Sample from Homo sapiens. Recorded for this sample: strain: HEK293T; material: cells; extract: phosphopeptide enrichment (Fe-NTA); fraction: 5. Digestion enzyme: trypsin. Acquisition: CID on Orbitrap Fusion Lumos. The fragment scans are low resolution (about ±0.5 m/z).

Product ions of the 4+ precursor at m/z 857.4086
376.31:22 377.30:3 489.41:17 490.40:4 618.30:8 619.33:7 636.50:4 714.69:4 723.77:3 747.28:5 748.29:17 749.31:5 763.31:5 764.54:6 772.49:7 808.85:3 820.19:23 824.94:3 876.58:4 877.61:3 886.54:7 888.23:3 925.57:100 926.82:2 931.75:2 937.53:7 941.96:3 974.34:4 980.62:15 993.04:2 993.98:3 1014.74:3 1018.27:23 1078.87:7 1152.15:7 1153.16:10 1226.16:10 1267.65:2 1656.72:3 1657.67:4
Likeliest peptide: [TMT6plex]-EFLEPDS[Phospho]WETLDQQQFFTEEELK[TMT6plex]
Est. probability: 90%
Alternative assignments: [TMT6plex]-EFLEPDSWET[Phospho]LDQQQFFTEEELK[TMT6plex] (10%)
Molecular formula: C147[13C]8H227N30[15N]2O53P
Monoisotopic mass: 3425.5998 Da
Precursor error: +1.6 ppm
Matched intensity: 35%
Backbone bonds with an ion: 10 of 22
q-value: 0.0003
From protein: Nucleobindin-2 (NUCB2, P80303)
Protein positions: 326-348
Protein's organism: Homo sapiens
Order not fixed by the main ion series: E1-E4, P5-E9, T10-L11, D12-Q13, F17-T18, E21-L22
Fragment matches for the first candidate: 376.31: y_1; 377.30: y_1 M+1; 489.41: y_2 or y_6^2+; 618.30: y_3; 636.50: y_8^2+; 747.28: y_4; 748.29: b_4; 749.31: b_4 M+1; 764.54: y_10^2+; 820.19: b_11-H2O^2+ or y_11-NH3^2+; 876.58: y_5; 877.61: y_5 M+1; 993.04: y_14^2+; 1152.15: b_16^2+; 1656.72: b_11